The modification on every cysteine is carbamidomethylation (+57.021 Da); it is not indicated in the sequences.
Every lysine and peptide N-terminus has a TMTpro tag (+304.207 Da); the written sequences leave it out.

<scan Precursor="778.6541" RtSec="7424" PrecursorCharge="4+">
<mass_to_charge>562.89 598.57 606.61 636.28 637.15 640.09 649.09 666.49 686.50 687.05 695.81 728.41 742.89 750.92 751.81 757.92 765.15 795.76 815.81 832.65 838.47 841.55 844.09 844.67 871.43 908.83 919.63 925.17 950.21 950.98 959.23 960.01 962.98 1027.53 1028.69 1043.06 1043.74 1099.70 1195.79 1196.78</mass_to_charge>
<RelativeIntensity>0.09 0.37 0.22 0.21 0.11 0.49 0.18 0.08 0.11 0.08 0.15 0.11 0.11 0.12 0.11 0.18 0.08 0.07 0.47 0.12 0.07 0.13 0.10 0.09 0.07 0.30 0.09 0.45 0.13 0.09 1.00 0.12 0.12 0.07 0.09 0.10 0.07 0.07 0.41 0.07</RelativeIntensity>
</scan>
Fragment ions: {"y10++": 598.57, "b6++": 636.28, "y11++": 649.09, "b7++": 686.50, "y6": 728.41, "b9++": 815.81, "y7": 841.55, "b10++": 844.09, "b11++": 908.83, "b12-H2O++": 950.21, "b12++": 959.23, "y8": 1027.53, "y10": 1195.79, "y10 isotope": 1196.78}
Best hit: KADSIFTEEGETPAWLEQMIAH - 90%
Modified residues: only the fixed ones; Molecular formula: C127[13C]14H217N29[15N]4O43S; Monoisotopic mass: 3110.5880 Da; Mass error: -0.2 ppm; Backbone bonds with an ion: 9 of 21; Protein match: Negative elongation factor D (Nelfcd, Q922L6); Position in protein: 132-153; Protein's organism: Mus musculus; Precursor neutral mass: 3110.587 Da; Order not shown by the fragments: K1-F6, P13-A14, E17-H22

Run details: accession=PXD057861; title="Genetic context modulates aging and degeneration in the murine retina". Sample source (organism): Mus musculus. The digestion used trypsin. Measured on Orbitrap Eclipse (CID). The fragment scans are low resolution (about ±0.5 m/z).